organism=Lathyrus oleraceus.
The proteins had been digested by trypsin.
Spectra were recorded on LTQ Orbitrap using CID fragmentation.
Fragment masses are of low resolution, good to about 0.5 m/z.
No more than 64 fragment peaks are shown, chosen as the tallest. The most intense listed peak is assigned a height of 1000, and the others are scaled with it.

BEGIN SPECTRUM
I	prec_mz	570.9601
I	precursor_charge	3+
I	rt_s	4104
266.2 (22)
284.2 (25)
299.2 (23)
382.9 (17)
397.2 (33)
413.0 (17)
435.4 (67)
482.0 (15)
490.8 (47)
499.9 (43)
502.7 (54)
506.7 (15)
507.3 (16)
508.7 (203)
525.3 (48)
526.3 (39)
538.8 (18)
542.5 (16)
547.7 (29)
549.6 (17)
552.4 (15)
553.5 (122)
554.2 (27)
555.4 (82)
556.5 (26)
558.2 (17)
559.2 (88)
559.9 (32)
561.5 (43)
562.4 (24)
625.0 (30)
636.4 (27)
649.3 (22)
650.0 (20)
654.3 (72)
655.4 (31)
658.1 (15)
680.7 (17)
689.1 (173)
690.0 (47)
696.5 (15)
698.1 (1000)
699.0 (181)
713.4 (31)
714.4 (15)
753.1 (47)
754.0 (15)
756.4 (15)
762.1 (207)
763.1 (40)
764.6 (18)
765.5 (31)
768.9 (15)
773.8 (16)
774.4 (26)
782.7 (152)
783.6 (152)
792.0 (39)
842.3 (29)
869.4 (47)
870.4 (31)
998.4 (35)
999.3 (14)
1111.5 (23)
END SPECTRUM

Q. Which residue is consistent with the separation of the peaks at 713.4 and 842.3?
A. Difference 128.9, in line with glutamate (E) (residue mass 129.0).

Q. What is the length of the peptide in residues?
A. 15 residues.

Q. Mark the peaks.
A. 284.2 is y2; 397.2 is y3; 525.3 is y4; 654.3 is y5; 869.4 is y7; 435.4 is y7(2+); 998.4 is y8; 499.9 is y8(2+); 698.1 is y12(2+); 762.1 is y13(2+); 508.7 is y13(3+); 713.4 is b7; 842.3 is b8; 782.7 is b14(2+); 266.2 is y2-H2O; 636.4 is y5-H2O; 555.4 is y9-H2O(2+); 299.2 is b3-H2O; 655.4 is y5 isotope; 714.4 is b7 isotope; 870.4 is y7 isotope; 999.3 is y8 isotope

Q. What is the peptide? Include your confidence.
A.
1. STKPGLEESQEQIHK - confident

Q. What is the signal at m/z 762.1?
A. The peak at m/z 762.1 is y13(2+): the last 13 residues (KPGLEESQEQIHK), charge 2+.

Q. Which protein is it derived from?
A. 40S ribosomal protein S20-2 (KIW84_074759, A0A9D5A0Y9, Pisum sativum), residues 8 to 22.

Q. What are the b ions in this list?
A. b7, b8 and b14.

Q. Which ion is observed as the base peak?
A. m/z 698.1 is labelled y12(2+), which refers to the last 12 residues (PGLEESQEQIHK), charge 2+.